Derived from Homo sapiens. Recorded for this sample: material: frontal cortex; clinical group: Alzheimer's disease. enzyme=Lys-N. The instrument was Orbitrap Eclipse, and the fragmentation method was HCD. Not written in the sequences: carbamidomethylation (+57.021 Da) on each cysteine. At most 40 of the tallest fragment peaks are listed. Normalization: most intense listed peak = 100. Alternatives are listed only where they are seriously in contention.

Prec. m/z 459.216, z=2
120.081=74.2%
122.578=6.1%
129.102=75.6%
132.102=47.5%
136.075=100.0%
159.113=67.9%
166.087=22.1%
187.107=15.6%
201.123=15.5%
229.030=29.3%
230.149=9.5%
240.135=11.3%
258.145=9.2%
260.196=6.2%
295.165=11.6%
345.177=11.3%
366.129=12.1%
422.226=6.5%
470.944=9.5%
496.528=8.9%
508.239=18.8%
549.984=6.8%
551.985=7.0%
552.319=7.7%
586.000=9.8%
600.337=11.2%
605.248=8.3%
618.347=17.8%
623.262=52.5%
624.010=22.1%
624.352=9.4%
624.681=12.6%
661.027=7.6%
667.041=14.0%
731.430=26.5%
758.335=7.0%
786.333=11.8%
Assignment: KESYDYL [99%]
Formula: C42H60N8O15
Monoisotopic mass: 916.4178 Da
Share of listed intensity explained: 38%
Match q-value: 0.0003
Source protein: Vacuolar protein sorting-associated protein 29 (VPS29, Q9UBQ0)
Taxon: Homo sapiens
Interpreted peaks:
132.102: y1
295.165: y2
258.145: b2
345.177: b3
508.239: b4
623.262: b5
786.333: b6
240.135: b2-H2O
230.149: a2
758.335: a6
366.129: int. SYD
136.075: immonium Y